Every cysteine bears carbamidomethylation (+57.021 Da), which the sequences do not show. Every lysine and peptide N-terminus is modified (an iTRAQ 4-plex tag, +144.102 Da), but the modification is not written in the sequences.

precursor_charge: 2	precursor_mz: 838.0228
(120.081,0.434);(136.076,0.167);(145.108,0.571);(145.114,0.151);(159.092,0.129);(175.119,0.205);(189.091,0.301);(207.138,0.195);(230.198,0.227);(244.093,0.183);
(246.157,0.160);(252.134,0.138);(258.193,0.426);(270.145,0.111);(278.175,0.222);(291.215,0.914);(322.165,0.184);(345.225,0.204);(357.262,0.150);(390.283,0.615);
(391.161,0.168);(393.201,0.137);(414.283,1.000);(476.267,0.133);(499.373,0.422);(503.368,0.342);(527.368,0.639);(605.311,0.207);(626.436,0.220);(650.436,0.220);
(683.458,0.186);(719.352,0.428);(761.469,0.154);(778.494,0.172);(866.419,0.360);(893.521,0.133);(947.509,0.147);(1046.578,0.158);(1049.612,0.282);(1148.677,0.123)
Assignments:
- 291.215: y_1 +K
- 390.283: y_2 +V
- 503.368: y_3 +L
- 650.436: y_4 +F
- 778.494: y_5 +Q
- 893.521: y_6 +D
- 1049.612: y_8 +GV
- 1148.677: y_9 +V
- 258.193: b_1 +I
- 357.262: b_2 +V
- 414.283: b_3 +G
- 527.368: b_4 +L
- 626.436: b_5 +V
- 683.458: b_6 +G
- 761.469: y_5-NH3
- 230.198: a_1
- 499.373: a_4
- 244.093: internal-DQ
- 391.161: internal-DQF
- 120.081: immonium F
- 145.108: whole tag
Interpretation: IVGLVGVDQFLVK, near certain
Mods: only the fixed ones
Calculated monoisotopic mass: 1674.0324 Da
Explained intensity: 67%
Protein's organism: Mus musculus
Precursor neutral mass: 1674.031 Da
Termini: one end was not made by the enzyme
Residues whose order the peaks leave open: none

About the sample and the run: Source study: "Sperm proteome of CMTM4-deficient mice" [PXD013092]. In terms of species, the sample is from Mus musculus. Sample conditions: material: sperm; itraq mix: Cmtm4 knockout and wild type. Proteolysis was carried out with trypsin. Acquired on Q Exactive.